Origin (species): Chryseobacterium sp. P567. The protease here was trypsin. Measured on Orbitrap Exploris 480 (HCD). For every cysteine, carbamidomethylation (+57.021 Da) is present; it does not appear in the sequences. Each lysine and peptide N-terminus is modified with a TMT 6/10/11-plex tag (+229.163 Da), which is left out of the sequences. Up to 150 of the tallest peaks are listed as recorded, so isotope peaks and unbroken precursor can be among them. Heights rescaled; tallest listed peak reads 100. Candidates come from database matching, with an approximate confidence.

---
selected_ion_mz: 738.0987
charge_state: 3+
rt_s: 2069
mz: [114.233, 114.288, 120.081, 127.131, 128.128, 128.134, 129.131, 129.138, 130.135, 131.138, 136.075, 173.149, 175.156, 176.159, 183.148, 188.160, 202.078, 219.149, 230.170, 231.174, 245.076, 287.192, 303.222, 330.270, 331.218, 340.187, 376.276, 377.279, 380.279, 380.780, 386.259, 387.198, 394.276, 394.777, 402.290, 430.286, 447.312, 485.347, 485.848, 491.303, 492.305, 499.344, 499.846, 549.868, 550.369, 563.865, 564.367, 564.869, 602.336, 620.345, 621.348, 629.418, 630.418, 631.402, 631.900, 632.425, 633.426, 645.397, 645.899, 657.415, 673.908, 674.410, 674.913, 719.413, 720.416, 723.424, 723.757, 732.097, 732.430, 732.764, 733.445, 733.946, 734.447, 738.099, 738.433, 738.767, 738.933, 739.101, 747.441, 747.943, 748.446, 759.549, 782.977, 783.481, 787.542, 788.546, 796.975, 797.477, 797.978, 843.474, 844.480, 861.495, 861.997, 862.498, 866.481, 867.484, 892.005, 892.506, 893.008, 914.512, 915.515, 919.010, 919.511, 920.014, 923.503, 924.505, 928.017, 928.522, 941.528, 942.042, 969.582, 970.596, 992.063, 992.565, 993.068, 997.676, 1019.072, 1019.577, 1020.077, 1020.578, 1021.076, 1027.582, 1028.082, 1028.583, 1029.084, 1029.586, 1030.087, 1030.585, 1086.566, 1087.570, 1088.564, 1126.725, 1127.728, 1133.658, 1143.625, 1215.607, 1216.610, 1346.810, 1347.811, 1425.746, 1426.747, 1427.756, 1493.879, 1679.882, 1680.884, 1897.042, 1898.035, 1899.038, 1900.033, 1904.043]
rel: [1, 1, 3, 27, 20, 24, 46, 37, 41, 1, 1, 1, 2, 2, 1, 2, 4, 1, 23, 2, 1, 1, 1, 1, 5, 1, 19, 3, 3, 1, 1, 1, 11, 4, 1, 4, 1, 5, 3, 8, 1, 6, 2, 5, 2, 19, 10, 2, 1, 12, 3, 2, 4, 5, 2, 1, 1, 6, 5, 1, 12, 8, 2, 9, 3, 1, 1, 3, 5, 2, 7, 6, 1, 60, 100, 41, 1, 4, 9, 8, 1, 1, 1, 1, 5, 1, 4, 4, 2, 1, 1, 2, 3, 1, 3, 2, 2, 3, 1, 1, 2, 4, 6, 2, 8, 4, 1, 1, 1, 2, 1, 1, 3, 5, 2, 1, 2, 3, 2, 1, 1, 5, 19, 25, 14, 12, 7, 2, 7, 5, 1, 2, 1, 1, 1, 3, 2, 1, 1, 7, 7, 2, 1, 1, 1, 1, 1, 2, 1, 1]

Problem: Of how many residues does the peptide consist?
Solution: 13 residues long.

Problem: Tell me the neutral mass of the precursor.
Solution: Result 2211.274 Da; calc: (m/z − 1.00728) × 3.

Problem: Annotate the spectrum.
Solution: y(1) +K (376.276) | y(2) +D (491.303) | y(3) +E (620.345) | y(4) +V (719.413) | y(5) +F (866.481) | y(6) +G (923.503) | y(7) +Y (1086.566) | y(8) +E (1215.607) | y(10) +PL (1425.746) | y(11)++ +K (892.005) | b(1) +T (331.218) | b(2) +V (430.286) | b(3) +K (787.542) | b(3)++ (394.276) | b(5) +PL (997.676) | b(5)++ (499.344) | b(6) +E (1126.725) | b(6)++ (563.865) | b(7)++ +Y (645.397) | b(8) +G (1346.810) | b(8)++ (673.908) | b(9) +F (1493.879) | b(9)++ (747.441) | b(10)++ +V (796.975) | b(11)++ +E (861.495) | b(12)++ +D (919.010) | y(3)-H2O (602.336) | a(1) (303.222) | a(2) (402.290) | a(3) (759.549) | prec-H2O+++ (732.097) | prec-NH3+++ (732.430) | prec+++ (738.099) | internal ED (245.076) | internal PLE (340.187) | F immonium (120.081) | Y immonium (136.075) | cleaved tag (230.170) | reporter (127.131) | reporter (128.128) | reporter (128.134) | reporter (129.131) | reporter (129.138) | reporter (130.135) | reporter (131.138) | cleaved tag isotope (231.174) | y(1) isotope (377.279) | b(3)++ isotope (394.777) | y(2) isotope (492.305) | b(5)++ isotope (499.846) | b(6)++ isotope (564.367) | b(6)++ 2nd isotope (564.869) | y(3) isotope (621.348) | b(7)++ isotope (645.899) | b(8)++ isotope (674.410) | b(8)++ 2nd isotope (674.913) | y(4) isotope (720.416) | prec-NH3+++ isotope (732.764) | prec+++ isotope (738.433) | prec+++ 2nd isotope (738.767) | prec+++ 3rd isotope (739.101) | b(9)++ isotope (747.943) | b(9)++ 2nd isotope (748.446) | b(3) isotope (788.546) | b(10)++ isotope (797.477) | b(10)++ 2nd isotope (797.978) | b(11)++ isotope (861.997) | b(11)++ 2nd isotope (862.498) | y(5) isotope (867.484) | y(11)++ isotope (892.506) | y(11)++ 2nd isotope (893.008) | b(12)++ isotope (919.511) | b(12)++ 2nd isotope (920.014) | y(6) isotope (924.505) | y(7) isotope (1087.570) | y(7) 2nd isotope (1088.564) | b(6) isotope (1127.728) | y(8) isotope (1216.610) | b(8) isotope (1347.811) | y(10) isotope (1426.747) | y(10) 2nd isotope (1427.756)

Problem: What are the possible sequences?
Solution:
#1 TVKPLEYGFVEDK [99%]

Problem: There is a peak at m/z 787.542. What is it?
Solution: The ion observed at m/z 787.542 is b(3). It represents the first 3 residues (TVK), charge 1+.